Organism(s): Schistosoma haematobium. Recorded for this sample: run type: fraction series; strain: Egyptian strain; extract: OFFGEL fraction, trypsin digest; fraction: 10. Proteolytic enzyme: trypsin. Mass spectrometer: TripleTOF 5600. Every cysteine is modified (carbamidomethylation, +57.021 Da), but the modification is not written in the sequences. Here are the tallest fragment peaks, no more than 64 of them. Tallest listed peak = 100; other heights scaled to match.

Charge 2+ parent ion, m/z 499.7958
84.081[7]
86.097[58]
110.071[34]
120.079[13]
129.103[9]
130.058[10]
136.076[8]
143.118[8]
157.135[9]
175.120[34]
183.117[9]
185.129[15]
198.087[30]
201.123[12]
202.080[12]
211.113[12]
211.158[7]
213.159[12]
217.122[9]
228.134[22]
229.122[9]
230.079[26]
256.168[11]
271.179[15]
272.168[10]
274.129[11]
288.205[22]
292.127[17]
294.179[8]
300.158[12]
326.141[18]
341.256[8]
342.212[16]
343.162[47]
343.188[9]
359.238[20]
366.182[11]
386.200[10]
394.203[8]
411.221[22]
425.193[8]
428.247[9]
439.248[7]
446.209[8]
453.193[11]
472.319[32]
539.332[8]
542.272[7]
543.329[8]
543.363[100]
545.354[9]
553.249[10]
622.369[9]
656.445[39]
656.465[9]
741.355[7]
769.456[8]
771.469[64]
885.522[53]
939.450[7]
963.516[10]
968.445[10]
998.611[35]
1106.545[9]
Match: INDIALAIR
Certainty: weak, 45%
Alternatives: LNDIALAIR (weak, 45%)
Neutral mass: 997.577 Da
Interpreted peaks under the best match:
86.10 imm L/I
157.14 internal IA-CO
175.12 y(1)
185.13 internal IA
228.13 b(2)
230.08 internal ND
271.18 y(2)-NH3
288.21 y(2)
300.16 internal DIA
326.14 b(3)-NH3
342.21 y(3)-NH3
343.16 b(3)
359.24 y(3)
472.32 y(4)
543.36 y(5)
656.45 y(6)
771.47 y(7)
885.52 y(8)